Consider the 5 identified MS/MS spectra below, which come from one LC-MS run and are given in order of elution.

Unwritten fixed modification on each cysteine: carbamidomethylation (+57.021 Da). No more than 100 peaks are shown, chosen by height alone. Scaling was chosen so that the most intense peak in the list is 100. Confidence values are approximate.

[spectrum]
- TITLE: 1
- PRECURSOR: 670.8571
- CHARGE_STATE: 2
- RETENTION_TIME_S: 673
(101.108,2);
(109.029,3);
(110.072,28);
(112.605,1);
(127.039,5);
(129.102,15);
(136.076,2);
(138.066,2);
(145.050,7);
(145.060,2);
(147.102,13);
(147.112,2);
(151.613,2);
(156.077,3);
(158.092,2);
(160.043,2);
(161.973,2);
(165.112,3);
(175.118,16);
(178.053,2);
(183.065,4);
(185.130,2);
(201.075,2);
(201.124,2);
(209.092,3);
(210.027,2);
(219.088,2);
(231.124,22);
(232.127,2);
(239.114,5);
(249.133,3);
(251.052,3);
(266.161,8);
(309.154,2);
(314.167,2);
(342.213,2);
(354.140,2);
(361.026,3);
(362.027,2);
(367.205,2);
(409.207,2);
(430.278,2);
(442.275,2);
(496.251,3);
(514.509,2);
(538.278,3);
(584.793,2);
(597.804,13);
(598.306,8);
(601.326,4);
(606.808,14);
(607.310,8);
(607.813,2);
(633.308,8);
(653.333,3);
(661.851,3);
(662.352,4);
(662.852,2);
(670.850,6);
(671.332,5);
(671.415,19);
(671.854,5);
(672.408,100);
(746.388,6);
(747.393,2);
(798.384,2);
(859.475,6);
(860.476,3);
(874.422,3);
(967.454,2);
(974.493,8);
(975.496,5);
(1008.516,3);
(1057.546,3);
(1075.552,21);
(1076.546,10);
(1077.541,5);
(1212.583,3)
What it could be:
1) KHTDLLHSYAR, 99%
Mods: none
Intensity explained: 43%
Peaks accounted for: 175.12 is y1 | 496.25 is y4 | 633.31 is y5 | 746.39 is y6 | 859.48 is y7 | 974.49 is y8 | 1075.55 is y9 | 538.28 is y9++ | 606.81 is y10++ | 266.16 is b2 | 367.21 is b3 | 158.09 is y1-NH3 | 1057.55 is y9-H2O | 597.80 is y10-H2O++ | 249.13 is b2-NH3 | 101.11 is a1 | 661.85 is prec-H2O++ | 239.11 is int. HT | 354.14 is int. HTD | 110.07 is Imm-H | 136.08 is Imm-Y | 598.31 is y10-H2O++ M+1 | 607.31 is y10++ M+1 | 607.81 is y10++ M+2 | 662.35 is prec-H2O++ M+1 | 662.85 is prec-H2O++ M+2 | 747.39 is y6 M+1 | 860.48 is y7 M+1 | 975.50 is y8 M+1 | 1076.55 is y9 M+1 | 1077.54 is y9 M+2

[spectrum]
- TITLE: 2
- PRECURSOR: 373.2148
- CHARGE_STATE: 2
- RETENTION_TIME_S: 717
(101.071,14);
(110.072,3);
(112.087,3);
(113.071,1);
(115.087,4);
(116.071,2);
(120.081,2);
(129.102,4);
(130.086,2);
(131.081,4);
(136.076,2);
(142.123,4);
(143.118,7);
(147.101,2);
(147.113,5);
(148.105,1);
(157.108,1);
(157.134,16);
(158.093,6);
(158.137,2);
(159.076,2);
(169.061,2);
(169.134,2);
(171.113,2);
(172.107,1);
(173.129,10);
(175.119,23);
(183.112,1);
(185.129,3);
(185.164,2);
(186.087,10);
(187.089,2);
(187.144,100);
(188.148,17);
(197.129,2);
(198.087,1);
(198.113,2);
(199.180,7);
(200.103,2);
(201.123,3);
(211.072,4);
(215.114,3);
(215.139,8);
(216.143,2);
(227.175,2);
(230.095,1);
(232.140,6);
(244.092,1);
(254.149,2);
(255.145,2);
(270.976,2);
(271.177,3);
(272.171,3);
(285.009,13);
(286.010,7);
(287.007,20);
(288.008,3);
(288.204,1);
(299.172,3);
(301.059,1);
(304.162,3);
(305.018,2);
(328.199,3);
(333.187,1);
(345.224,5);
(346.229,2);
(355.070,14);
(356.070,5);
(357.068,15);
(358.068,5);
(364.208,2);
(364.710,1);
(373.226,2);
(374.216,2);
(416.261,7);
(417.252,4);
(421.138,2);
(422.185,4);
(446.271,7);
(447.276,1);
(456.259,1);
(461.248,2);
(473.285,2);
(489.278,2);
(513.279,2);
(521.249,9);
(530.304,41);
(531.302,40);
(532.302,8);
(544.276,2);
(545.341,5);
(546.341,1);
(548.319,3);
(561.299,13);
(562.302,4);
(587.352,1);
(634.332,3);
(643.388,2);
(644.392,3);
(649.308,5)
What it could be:
1) TGELLGR, 85%
2) another sequence or form, 15%
Mods: none
Intensity explained: 10%
Organism: Chlamydomonas reinhardtii
Peaks accounted for: 175.12 is y1 | 232.14 is y2 | 345.22 is y3 | 587.35 is y5 | 159.08 is b2 | 157.11 is y1-H2O | 158.09 is y1-NH3 | 215.11 is y2-NH3 | 328.20 is y3-NH3 | 131.08 is a2 | 364.21 is prec-H2O++ | 112.09 is Imm-R-NH3 | 346.23 is y3 M+1 | 364.71 is prec-H2O++ M+1

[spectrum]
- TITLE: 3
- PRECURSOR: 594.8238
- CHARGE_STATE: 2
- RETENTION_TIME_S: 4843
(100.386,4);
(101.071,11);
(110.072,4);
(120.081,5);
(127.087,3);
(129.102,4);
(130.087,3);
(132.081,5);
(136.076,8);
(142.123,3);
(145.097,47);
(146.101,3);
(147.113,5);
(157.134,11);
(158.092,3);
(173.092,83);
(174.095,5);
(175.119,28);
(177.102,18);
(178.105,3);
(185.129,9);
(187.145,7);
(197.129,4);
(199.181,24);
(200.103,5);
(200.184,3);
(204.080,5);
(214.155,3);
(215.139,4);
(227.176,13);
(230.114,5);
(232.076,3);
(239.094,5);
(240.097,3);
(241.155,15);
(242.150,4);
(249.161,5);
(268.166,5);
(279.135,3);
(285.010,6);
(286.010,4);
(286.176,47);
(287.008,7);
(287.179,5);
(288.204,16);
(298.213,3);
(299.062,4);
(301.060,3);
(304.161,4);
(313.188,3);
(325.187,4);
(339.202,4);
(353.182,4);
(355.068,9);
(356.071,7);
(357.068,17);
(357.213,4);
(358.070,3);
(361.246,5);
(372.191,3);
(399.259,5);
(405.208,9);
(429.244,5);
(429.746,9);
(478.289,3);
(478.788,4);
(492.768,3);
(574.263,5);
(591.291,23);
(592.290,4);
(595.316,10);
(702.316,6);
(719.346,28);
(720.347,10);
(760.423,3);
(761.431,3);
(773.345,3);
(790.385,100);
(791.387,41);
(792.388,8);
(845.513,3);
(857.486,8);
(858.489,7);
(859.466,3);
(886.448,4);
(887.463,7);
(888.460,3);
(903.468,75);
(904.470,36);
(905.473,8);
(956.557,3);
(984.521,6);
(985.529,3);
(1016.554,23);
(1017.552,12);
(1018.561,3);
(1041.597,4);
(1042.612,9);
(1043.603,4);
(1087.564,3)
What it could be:
1) TAIIAQWTER, 99%
Mods: none
Intensity explained: 68%
Peaks accounted for: 175.12 is y1 | 304.16 is y2 | 405.21 is y3 | 591.29 is y4 | 719.35 is y5 | 790.39 is y6 | 903.47 is y7 | 1016.55 is y8 | 173.09 is b2 | 286.18 is b3 | 399.26 is b4 | 158.09 is y1-NH3 | 574.26 is y4-NH3 | 702.32 is y5-NH3 | 886.45 is y7-NH3 | 268.17 is b3-H2O | 145.10 is a2 | 157.13 is int. AI-CO | 185.13 is int. AI | 199.18 is int. II-CO | 200.10 is int. AQ | 227.18 is int. II | 298.21 is int. AII | 313.19 is int. IAQ | 101.07 is Imm-Q | 146.10 is a2 M+1 | 174.10 is b2 M+1 | 200.18 is int. II-CO M+1 | 287.18 is b3 M+1 | 592.29 is y4 M+1 | 720.35 is y5 M+1 | 791.39 is y6 M+1 | 792.39 is y6 M+2 | 904.47 is y7 M+1 | 905.47 is y7 M+2 | 1017.55 is y8 M+1 | 1018.56 is y8 M+2

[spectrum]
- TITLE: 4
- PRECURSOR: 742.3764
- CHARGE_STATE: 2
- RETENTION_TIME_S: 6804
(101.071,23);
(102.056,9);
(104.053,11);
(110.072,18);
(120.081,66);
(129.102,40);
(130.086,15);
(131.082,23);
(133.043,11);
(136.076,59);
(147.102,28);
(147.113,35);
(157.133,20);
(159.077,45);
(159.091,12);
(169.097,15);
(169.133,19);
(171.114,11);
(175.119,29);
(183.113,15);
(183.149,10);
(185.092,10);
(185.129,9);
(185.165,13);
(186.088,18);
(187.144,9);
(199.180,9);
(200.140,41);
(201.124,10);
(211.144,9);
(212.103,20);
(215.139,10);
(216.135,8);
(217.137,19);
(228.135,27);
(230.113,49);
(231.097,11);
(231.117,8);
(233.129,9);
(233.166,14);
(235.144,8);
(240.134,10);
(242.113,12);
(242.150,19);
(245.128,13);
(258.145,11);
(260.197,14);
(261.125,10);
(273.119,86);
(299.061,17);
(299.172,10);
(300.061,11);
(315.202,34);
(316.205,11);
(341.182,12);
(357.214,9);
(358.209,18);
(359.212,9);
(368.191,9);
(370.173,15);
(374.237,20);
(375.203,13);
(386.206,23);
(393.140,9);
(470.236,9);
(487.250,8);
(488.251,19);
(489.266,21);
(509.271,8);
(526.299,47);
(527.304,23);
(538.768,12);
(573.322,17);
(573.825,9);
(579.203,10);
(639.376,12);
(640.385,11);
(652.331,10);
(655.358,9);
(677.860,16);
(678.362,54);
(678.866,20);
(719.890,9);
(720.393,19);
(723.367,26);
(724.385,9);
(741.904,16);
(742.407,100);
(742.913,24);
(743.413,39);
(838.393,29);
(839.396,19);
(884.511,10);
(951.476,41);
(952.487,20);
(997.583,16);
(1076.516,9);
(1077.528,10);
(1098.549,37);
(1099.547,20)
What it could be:
1) SANLFIDAYDNIK, 99%
Mods: none
Intensity explained: 37%
Organism: Chlamydomonas reinhardtii
Peaks accounted for: 147.11 is y1 | 260.20 is y2 | 374.24 is y3 | 489.27 is y4 | 652.33 is y5 | 723.37 is y6 | 838.39 is y7 | 951.48 is y8 | 1098.55 is y9 | 159.08 is b2 | 273.12 is b3 | 386.21 is b4 | 129.10 is y1-H2O | 130.09 is y1-NH3 | 357.21 is y3-NH3 | 368.19 is b4-H2O | 131.08 is a2 | 245.13 is a3 | 358.21 is a4 | 299.17 is int. ANL | 375.20 is int. NLF | 393.14 is int. YDN | 120.08 is Imm-F | 136.08 is Imm-Y | 359.21 is a4 M+1 | 839.40 is y7 M+1 | 952.49 is y8 M+1 | 1099.55 is y9 M+1

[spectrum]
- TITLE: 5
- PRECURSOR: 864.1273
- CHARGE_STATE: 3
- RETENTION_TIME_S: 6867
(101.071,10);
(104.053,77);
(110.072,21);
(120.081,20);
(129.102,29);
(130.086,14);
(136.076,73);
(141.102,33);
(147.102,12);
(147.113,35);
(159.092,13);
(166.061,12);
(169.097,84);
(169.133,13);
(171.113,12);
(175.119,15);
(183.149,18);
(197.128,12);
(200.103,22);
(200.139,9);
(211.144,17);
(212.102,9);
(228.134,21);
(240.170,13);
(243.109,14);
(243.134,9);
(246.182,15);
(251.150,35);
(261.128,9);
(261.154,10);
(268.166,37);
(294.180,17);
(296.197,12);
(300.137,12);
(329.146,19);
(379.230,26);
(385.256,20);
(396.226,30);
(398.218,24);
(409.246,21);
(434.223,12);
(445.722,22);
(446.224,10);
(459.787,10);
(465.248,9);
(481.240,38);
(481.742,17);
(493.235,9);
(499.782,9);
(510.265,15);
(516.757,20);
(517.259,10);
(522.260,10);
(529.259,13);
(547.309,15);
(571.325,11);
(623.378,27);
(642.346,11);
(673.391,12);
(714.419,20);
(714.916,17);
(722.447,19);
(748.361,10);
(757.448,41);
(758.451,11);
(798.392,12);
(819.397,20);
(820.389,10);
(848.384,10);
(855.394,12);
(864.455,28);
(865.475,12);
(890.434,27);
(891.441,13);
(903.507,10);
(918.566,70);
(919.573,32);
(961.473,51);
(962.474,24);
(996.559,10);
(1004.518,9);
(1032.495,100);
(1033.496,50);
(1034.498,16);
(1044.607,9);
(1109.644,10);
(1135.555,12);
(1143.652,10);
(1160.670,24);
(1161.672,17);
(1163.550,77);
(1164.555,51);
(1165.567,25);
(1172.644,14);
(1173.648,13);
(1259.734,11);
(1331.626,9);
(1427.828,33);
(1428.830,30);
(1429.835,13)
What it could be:
1) LVDHGPEAAAAMPAVQNPVVTLYVK, 99%
Mods: none
Intensity explained: 73%
Organism: Chlamydomonas reinhardtii
Peaks accounted for: 147.11 is y1 | 246.18 is y2 | 409.25 is y3 | 623.38 is y5 | 722.45 is y6 | 918.57 is y8 | 459.79 is y8++ | 1160.67 is y10 | 1259.73 is y11 | 1427.83 is y13 | 714.42 is y13++ | 465.25 is b4 | 522.26 is b5 | 748.36 is b7 | 819.40 is b8 | 890.43 is b9 | 445.72 is b9++ | 961.47 is b10 | 481.24 is b10++ | 1032.50 is b11 | 516.76 is b11++ | 1163.55 is b12 | 1331.63 is b14 | 129.10 is y1-H2O | 130.09 is y1-NH3 | 1143.65 is y10-NH3 | 1004.52 is a11 | 1135.56 is a12 | 141.10 is int. PA-CO | 169.10 is int. PA | 169.13 is int. PV-CO | 171.11 is int. AV | 197.13 is int. PV | 200.14 is int. VQ-CO | 212.10 is int. NP | 228.13 is int. VQ | 243.11 is int. QN | 268.17 is int. PAV | 296.20 is int. PVV | 300.14 is int. AMP | 396.23 is int. PAVQ | 510.27 is int. PAVQN | 673.39 is int. PVVTLY | 101.07 is Imm-Q | 104.05 is Imm-M | 110.07 is Imm-H | 136.08 is Imm-Y | 446.22 is b9++ M+1 | 481.74 is b10++ M+1 | 517.26 is b11++ M+1 | 714.92 is y13++ M+1 | 891.44 is b9 M+1 | 919.57 is y8 M+1 | 962.47 is b10 M+1 | 1033.50 is b11 M+1 | 1034.50 is b11 M+2 | 1161.67 is y10 M+1 | 1164.56 is b12 M+1 | 1165.57 is b12 M+2 | 1428.83 is y13 M+1 | 1429.84 is y13 M+2

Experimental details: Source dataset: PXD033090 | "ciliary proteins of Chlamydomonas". Biological source: Chlamydomonas reinhardtii. The sample: strain: 21gr (CC-1690, mt+); genotype: wild type; material: cilia. Cleavage enzyme: trypsin. Which instrument and fragmentation? Q Exactive HF and HCD.